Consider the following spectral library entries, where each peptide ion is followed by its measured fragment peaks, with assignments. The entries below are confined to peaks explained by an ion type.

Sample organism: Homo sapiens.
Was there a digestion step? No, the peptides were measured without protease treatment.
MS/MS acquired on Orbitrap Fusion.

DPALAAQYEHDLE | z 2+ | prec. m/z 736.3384
- 284.124 (999) (b3);
- 1075.468 (712) (y9);
- 1004.430 (387) (y8);
- 513.229 (304) (y4);
- 213.087 (231) (b2);
- 468.245 (226) (b5);
- 397.208 (196) (b4);
- 1188.556 (165) (y10);
- 1259.595 (141) (y11);
- 805.336 (135) (y6);
- 169.097 (103) (int(PA));
- 915.389 (87) (y7-H2O);
- 933.389 (84) (y7);
- 136.075 (70) (Y immonium);
- 185.091 (67) (a2);
- 916.366 (61) (y7-NH3);
- 642.273 (61) (y5);
- 266.113 (53) (b3-H2O);
- 495.219 (50) (y4-H2O);
- 253.093 (45) (int(HD));
- 539.282 (40) (b6);
- 787.328 (40) (y6-H2O);
- 545.195 (40) (int(YEHD));
- 282.182 (40) (int(PAL));
- 369.212 (38) (a4);
- 185.128 (35) (int(AL));
- 141.102 (28) (int(PA-CO));
- 157.133 (20) (int(AL-CO));
- 110.070 (19) (H immonium)
Match probability: 99%

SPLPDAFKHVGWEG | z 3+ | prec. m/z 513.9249
- 1242.587 (999) (y11);
- 1355.664 (400) (y12);
- 185.092 (283) (b2);
- 187.071 (259) (y2-H2O);
- 183.149 (240) (int(PL-CO));
- 157.097 (213) (a2);
- 612.791 (152) (y11-H2O 2+);
- 211.144 (126) (int(PL));
- 298.176 (121) (b3);
- 1145.532 (93) (y10);
- 1030.507 (82) (y9);
- 159.091 (76) (W immonium);
- 812.400 (72) (y7);
- 284.124 (64) (int(PDA));
- 213.086 (61) (int(PD));
- 244.107 (58) (int(GW));
- 102.055 (55) (E immonium);
- 641.327 (50) (int(PLPDAF));
- 373.147 (47) (y3-H2O);
- 959.472 (47) (y8);
- 120.080 (44) (F immonium);
- 684.311 (42) (y6);
- 563.282 (30) (b6-H2O);
- 280.165 (29) (b3-H2O);
- 205.082 (24) (y2);
- 110.071 (18) (H immonium)
Match probability: 99%

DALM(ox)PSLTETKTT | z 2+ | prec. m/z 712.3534
- 977.514 (999) (y9);
- 300.155 (423) (b3);
- 447.191 (107) (b4);
- 187.071 (87) (b2);
- 629.315 (81) (int(PSLTET));
- 1124.551 (75) (y10);
- 959.506 (68) (y9-H2O);
- 680.345 (61) (y6);
- 528.265 (56) (int(PSLTE));
- 1060.553 (40) (y10-CH4SO);
- 261.125 (33) (int(LM(ox)));
- 282.145 (33) (b3-H2O);
- 450.256 (30) (y4);
- 221.113 (30) (y2);
- 562.776 (29) (y10 2+);
- 349.207 (29) (y3);
- 230.150 (25) (int(TK));
- 159.076 (16) (a2)
Match probability: 99%

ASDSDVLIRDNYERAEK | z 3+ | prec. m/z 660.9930
- 1822.890 (999) (y15);
- 1707.862 (960) (y14);
- 1909.931 (570) (y16);
- 1406.743 (519) (y11);
- 1505.806 (517) (y12);
- 1620.835 (361) (y13);
- 129.102 (116) (y1-H2O);
- 903.443 (114) (y15-NH3 2+);
- 131.081 (83) (a2);
- 845.927 (75) (y14-NH3 2+);
- 647.332 (49) (y10 2+);
- 203.066 (40) (int(SD));
- 744.900 (36) (y12-NH3 2+);
- 159.077 (35) (b2);
- 258.144 (27) (y2-H2O);
- 276.156 (26) (y2);
- 955.470 (25) (y16 2+);
- 256.093 (22) (b3-H2O)
Match probability: 99%